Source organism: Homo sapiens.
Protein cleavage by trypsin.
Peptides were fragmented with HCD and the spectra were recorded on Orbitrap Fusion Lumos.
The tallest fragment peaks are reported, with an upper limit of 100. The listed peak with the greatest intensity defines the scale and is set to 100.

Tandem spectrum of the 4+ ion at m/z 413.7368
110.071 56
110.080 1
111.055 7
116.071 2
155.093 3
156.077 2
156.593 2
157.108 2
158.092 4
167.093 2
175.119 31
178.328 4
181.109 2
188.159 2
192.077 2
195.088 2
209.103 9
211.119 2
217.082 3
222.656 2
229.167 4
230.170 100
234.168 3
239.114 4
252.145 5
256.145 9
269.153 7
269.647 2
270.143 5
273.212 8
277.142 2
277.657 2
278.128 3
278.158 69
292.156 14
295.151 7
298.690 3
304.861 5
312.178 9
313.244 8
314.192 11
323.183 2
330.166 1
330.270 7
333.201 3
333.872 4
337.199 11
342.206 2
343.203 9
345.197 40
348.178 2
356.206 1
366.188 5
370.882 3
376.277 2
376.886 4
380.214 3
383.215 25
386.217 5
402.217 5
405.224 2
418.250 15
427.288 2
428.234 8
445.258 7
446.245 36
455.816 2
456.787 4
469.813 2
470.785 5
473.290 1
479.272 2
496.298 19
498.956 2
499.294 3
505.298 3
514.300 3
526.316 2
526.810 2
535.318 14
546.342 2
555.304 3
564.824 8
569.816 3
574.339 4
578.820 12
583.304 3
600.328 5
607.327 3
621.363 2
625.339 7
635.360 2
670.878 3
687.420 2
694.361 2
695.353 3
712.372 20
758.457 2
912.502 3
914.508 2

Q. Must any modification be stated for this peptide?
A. Yes. Modification(s): a TMT 6/10/11-plex tag on the N-terminus and a TMT 6/10/11-plex tag on K4.

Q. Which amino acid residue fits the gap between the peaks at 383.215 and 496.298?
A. Here the gap is 113.083, a match for leucine or isoleucine (L/I) with its residue mass of 113.084.

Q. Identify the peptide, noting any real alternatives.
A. (tmt)-DTHK(tmt)SEIAHR
Confidence: 99%
Could also be: none found

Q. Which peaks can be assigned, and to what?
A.
110.071,imm H
156.593,y2^2+
157.108,y1-18
158.092,y1-17
175.119,y1
181.109,int AH-28
209.103,int AH
211.119,int TH-28
217.082,int SE
230.170,cleaved tag
239.114,int TH
292.156,b3^2+
295.151,y2-17
312.178,y2
314.192,b4^3+
330.166,int SEI
343.203,b5^3+
345.197,b1
348.178,y6-17^2+
366.188,y3-17
383.215,y3
386.217,b6^3+
418.250,a2
428.234,b2-18
446.245,b2
470.785,b4^2+
479.272,y4-17
496.298,y4
505.298,b5-18^2+
514.300,b5^2+
526.316,y7-18^2+
526.810,y7-17^2+
535.318,y7^2+
555.304,a3
569.816,b6-18^2+
574.339,int K(tmt)SE
578.820,b6^2+
583.304,b3
607.327,y5-18
625.339,y5
635.360,b7^2+
670.878,b8^2+
687.420,int K(tmt)SEI
694.361,y6-18
695.353,y6-17
712.372,y6

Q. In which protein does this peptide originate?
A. Albumin (ALB, P02769, Bos taurus), residues 25 to 34.

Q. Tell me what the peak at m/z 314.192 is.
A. The annotation at m/z 314.192 is b4^3+, which stands for the first 4 residues (DTHK), charge 3+.

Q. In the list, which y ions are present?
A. y1, y2, y3, y4, y5, y6 and y7.

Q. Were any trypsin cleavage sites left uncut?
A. It contains 1, located after K4.